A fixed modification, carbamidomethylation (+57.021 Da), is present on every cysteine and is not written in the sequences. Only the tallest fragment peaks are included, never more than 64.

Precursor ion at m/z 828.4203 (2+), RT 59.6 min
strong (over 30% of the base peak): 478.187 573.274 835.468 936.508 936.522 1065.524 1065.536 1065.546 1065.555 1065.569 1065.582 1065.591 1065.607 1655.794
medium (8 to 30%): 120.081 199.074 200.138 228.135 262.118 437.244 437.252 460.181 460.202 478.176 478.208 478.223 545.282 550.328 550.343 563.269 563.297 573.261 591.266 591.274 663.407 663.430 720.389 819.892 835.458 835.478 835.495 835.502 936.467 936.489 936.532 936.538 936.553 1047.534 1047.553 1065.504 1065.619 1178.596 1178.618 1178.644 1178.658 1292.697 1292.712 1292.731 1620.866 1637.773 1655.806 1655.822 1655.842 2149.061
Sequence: ESFNIETGDIIYVR (high, 99%)
Molecular formula: C74H114N18O25
Monoisotopic mass: 1654.8203 Da
Bond coverage: 9 of 13
Species: Gossypium hirsutum
Precursor neutral mass: 1654.826 Da
Peaks accounted for:
- y9, 1065.56
- y8, 936.51
- b4, 478.19
- y7, 835.47
- y11, 1292.70
- b5, 591.27
- y3, 437.25
- b4-H2O, 460.18
- y9-H2O, 1047.55
- immonium F, 120.08
- b2-H2O, 199.07
- y4, 550.33
- y10, 1178.64
- precursor-NH3++, 819.89
- y12++, 720.39
- b5-H2O, 573.26
- precursor, 1655.82
- y5, 663.43

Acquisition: The sample was sourced from Gossypium hirsutum. Sample details: material: cottonseed meal protein isolate; treatment: gossypol removal (phosphoric acid in ethanol). The proteins were cleaved with trypsin. Recorded on TripleTOF 6600.